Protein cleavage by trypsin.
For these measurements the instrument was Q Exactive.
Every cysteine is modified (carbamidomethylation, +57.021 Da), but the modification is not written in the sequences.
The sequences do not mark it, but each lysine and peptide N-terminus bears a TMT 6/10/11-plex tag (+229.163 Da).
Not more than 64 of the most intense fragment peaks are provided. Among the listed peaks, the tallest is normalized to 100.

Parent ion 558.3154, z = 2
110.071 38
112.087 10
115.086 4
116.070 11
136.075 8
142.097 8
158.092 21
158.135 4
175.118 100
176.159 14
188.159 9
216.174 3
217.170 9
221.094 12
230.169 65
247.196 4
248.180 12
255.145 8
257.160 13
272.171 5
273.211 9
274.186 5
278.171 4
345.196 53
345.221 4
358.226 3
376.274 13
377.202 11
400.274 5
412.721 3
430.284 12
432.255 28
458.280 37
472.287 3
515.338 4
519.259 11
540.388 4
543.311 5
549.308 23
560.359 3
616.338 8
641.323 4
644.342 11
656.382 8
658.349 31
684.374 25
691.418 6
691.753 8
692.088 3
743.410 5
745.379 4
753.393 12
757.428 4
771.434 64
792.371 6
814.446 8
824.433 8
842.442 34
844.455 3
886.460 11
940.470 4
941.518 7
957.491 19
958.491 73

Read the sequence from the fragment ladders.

Precursor m/z 558.3154 at 2+ works out to 1114.616 Da neutral mass.

y ladder from the C-terminus, baseline water + proton = 19.018:
y1 175.118: +156.100 = R
y2 274.186: +99.068 = V
y3 345.221: +71.035 = A
y4 432.255: +87.034 = S
y6 658.349: +226.094 = a gap that fits E + P (order open)
y7 771.434: +113.085 = L/I
The whole peptide (MH+) lies 344.19 above the last y ion, matching D with the terminal +229.16

b series | from N-terminus | start H+ (1.007):
b1 345.196: +344.189 = D with the terminal +229.16
b2 458.280: +113.084 = L/I
b4 684.374: +226.094 = a gap that fits E + P (order open)
b6 842.442: +158.068 = a gap that fits A + S, or G + T (order open)
b7 941.518: +99.076 = V
Interval from the last b ion to the full peptide (MH+ less H2O): 156.09 = R

Partial sequence: DL[gap 226.094]SAVR. Each L may be isoleucine.

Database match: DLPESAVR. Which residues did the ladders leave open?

The gap of 226.094 is PE, calculated 226.095.
Whole peptide: calculated 1114.619 Da, measured 1114.616.

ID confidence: high
Peak labels:
m/z 112.087: imm R-NH3
m/z 158.092: y1-NH3
m/z 175.118: y1
m/z 230.169: cleaved tag
m/z 257.160: y2-NH3
m/z 274.186: y2
m/z 345.196: b1
m/z 345.221: y3
m/z 430.284: a2
m/z 432.255: y4
m/z 458.280: b2
m/z 549.308: precursor-H2O++
m/z 641.323: y6-NH3
m/z 656.382: a4
m/z 658.349: y6
m/z 684.374: b4
m/z 753.393: b5-H2O
m/z 771.434: y7
m/z 814.446: a6
m/z 824.433: b6-H2O
m/z 842.442: b6
m/z 941.518: b7